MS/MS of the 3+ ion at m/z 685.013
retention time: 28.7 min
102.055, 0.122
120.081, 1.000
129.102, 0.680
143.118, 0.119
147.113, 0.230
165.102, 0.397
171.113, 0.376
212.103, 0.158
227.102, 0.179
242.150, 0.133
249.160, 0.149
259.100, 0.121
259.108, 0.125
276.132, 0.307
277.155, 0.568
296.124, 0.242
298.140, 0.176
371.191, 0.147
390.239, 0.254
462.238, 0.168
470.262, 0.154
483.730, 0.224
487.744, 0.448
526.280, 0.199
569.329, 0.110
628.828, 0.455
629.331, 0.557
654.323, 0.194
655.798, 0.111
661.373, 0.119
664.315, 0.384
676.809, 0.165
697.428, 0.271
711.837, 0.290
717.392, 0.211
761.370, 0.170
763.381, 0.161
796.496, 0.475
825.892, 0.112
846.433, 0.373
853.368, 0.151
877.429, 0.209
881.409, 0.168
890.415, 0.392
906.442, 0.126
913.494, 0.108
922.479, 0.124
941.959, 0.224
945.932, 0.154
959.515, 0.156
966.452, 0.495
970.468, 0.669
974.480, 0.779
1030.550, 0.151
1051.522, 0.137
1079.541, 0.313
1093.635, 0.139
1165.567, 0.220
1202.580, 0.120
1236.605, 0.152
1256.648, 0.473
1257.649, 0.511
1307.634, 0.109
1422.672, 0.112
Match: LGAEELTHDIPNVSEEATK
Confidence: fairly confident, 90%
Competing matches: none in contention
Modified residues: none
Monoisotopic mass: 2052.0011 Da
Cleavages seen: 11 of 18
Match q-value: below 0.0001
Protein's organism: Cellulophaga lytica
Assignments: {"102.055": "immonium E", "129.102": "y1-H2O", "143.118": "a2", "147.113": "y1", "171.113": "b2", "242.150": "b3", "371.191": "b4", "483.730": "b9++", "487.744": "y9++", "664.315": "y6", "763.381": "y7", "877.429": "y8", "906.442": "y16++", "941.959": "y17++", "966.452": "b9", "970.468": "y18++", "974.480": "y9", "1079.541": "b10", "1202.580": "y11"}
Likely also present: FQEEVDAANENFAKWEK, 3+, precursor 685.65. Ions: b2 276.132, y3 462.238, y7 922.479, y8 1051.522, y9 1165.567, y10 1236.605, y11 1307.634, y12 1422.672

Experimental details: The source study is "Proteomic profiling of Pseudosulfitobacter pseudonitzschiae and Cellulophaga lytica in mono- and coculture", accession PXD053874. Species in the dataset: Cellulophaga lytica and Pseudosulfitobacter pseudonitzschiae. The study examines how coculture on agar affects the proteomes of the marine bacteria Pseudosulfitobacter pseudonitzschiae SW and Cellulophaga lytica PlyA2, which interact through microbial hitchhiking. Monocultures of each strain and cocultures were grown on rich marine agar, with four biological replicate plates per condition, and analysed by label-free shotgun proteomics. Sample conditions: material: cells from agar colonies; medium: RMAR agar (1.2% agar). The digesting enzyme was trypsin. The instrument in this experiment was Orbitrap Exploris 480; ions were fragmented by HCD.